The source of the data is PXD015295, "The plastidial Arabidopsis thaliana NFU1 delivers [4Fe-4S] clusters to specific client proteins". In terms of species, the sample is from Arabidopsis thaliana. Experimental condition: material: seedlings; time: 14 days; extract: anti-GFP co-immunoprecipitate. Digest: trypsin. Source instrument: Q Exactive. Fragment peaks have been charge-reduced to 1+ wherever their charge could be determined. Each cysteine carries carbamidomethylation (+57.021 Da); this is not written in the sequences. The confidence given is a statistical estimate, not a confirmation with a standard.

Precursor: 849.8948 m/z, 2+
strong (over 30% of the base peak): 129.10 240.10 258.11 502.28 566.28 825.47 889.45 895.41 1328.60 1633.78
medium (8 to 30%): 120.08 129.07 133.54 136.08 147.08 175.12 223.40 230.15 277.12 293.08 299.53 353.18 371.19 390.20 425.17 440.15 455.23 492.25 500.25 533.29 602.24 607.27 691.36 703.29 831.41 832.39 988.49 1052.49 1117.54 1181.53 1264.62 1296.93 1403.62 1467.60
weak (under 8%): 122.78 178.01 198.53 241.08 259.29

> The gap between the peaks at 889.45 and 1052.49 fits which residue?
Gap of 163.04 observed, consistent with residue mass 163.03 for methionine (M) with dioxidation.

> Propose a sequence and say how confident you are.
EQIFEM[Dioxidation]PTGGAAIM[Oxidation]R
How sure: 0.90
Other candidates: none

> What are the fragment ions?
y1 +R 175.12; y7 691.36; y9 +PT 889.45; y10 +M[Dioxidation] 1052.49; y11 +E 1181.53; y12 +F 1328.60; b2 +EQ 258.11; b3 +I 371.19; y10-CH4SO 988.49; y11-CH4SO 1117.54; b2-H2O 240.10; b2-NH3 241.08; b3-H2O 353.18; b4-H2O 500.25; int(IFE) 390.20; int(FEM[Dioxidation]) 440.15; int(PTGGAA) 455.23; imm. F 120.08

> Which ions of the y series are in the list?
y1, y7, y9, y10, y11 and y12.

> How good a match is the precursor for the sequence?
Compared with the calculated m/z (849.8949), the error amounts to -0.1 ppm.

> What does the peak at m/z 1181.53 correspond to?
At m/z 1181.53 the ion is y11, which denotes the last 11 residues (EMPTGGAAIMR), charge 1+.